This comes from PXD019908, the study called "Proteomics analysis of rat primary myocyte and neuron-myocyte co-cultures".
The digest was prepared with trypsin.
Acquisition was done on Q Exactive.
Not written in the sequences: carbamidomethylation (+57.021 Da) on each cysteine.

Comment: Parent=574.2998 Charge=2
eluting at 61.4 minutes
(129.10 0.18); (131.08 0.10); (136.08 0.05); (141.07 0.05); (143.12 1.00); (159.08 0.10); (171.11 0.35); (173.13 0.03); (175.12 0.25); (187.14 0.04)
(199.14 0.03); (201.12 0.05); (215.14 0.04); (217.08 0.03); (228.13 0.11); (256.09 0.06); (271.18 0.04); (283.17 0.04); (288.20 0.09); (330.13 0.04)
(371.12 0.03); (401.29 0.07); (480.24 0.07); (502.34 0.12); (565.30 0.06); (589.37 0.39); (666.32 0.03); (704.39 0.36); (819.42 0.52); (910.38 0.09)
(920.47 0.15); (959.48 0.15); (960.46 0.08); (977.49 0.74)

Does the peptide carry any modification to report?
No modification to report.

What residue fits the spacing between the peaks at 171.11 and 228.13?
With a residue mass of 57.02, glycine (G) matches the gap of 57.02.

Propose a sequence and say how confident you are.
GLGTDDSTLIR (0.99)

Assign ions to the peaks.
ion	m/z
internal-GT-CO	131.08
internal-GT-H2O	141.07
a2	143.12
internal-GT	159.08
b2	171.11
y1	175.12
internal-TL-CO	187.14
internal-TL	215.14
internal-TD	217.08
b3	228.13
y2-NH3	271.18
y2	288.20
y3	401.29
y9-H2O^2+	480.24
y4	502.34
p-H2O^2+	565.30
y5	589.37
y6	704.39
y7	819.42
y8	920.47
y9-H2O	959.48
y9-NH3	960.46
y9	977.49

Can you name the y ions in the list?
y1, y2, y3, y4, y5, y6, y7, y8 and y9.

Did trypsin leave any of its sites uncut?
None present.

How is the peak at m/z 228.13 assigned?
Ion b3 is the peak at m/z 228.13: the first 3 residues (GLG), charge 1+.

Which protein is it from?
Annexin A4 (Anxa4, P55260), residues 260 to 270.